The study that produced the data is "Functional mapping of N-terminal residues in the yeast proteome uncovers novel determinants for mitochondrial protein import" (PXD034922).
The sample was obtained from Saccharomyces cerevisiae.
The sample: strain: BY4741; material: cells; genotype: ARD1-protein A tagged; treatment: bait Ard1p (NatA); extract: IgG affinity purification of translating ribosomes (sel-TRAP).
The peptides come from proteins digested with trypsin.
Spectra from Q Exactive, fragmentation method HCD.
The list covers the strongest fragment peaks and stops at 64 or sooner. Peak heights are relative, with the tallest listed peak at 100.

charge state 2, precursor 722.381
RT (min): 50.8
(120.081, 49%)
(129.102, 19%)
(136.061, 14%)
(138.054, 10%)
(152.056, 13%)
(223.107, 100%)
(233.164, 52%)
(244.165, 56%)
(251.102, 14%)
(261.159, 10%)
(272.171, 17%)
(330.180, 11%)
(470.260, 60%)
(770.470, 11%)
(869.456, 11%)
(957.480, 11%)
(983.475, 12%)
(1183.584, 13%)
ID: FLSLNNGIDPEPK (strong)
Mods: none
Molecular formula: C65H102N16O21
Calculated mass: 1442.7405 Da
From protein: Protein MUK1 (MUK1, Q02866)
Residues: 300-312
Neutral mass: 1442.747 Da
Fragment matches: imm. F at 120.081, y1-H2O at 129.102, a2 at 233.164, y2 at 244.165, b2 at 261.159, b3-H2O at 330.180, y4 at 470.260, y9 at 983.475, y11 at 1183.584